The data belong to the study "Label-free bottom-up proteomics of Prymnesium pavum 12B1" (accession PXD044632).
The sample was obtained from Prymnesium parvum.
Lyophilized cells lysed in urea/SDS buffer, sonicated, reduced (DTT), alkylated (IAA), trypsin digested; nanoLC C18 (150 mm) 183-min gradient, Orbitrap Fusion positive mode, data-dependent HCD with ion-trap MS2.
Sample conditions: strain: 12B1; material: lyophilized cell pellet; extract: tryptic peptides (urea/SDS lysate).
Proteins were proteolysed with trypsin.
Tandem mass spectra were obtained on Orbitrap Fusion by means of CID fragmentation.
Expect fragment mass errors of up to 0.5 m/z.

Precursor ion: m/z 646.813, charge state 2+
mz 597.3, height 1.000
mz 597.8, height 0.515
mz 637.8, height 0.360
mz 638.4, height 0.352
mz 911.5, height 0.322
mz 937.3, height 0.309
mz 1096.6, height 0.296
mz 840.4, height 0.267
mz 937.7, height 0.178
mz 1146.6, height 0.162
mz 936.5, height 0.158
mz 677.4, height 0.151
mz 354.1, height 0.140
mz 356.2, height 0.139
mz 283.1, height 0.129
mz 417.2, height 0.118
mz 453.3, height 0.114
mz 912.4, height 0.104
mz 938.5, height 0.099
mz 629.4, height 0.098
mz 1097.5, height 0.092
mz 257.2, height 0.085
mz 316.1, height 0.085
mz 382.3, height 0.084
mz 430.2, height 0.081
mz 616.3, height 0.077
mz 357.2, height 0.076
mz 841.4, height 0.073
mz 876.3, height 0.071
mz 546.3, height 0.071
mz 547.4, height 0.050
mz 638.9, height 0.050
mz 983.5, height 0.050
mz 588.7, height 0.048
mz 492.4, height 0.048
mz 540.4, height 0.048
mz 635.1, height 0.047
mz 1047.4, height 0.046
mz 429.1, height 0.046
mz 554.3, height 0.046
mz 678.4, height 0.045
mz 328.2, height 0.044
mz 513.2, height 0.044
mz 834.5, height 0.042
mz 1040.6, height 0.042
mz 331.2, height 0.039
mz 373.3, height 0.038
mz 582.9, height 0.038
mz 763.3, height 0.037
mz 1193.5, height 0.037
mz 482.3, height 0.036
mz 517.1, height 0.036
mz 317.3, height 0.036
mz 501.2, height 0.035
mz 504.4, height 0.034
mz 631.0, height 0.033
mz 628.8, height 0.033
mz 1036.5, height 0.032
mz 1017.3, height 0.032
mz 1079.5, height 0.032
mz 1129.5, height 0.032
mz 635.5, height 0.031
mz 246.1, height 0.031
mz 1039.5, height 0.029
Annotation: y2 = 246.1; y4 = 417.2; y5 = 546.3; y6 = 677.4; y7 = 840.4; y8 = 911.5; y9 = 1039.5; y10 = 1096.6; y11++ = 597.3; b4 = 382.3; b5 = 453.3; b6 = 616.3; b8 = 876.3; b10 = 1047.4; b11 = 1146.6; y10-NH3 = 1079.5; b11-NH3 = 1129.5; prec-H2O++ = 637.8; y6 M+1 = 678.4; y7 M+1 = 841.4; y8 M+1 = 912.4; y10 M+1 = 1097.5
Ranking:
#1 VPGQAYMENGVK (very strong)
Modifications: none | Bonds covered: 10 of 11 | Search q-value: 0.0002 | Organism: Prymnesium parvum | Measured neutral mass: 1291.611 Da | Order not shown by the fragments: N9-G10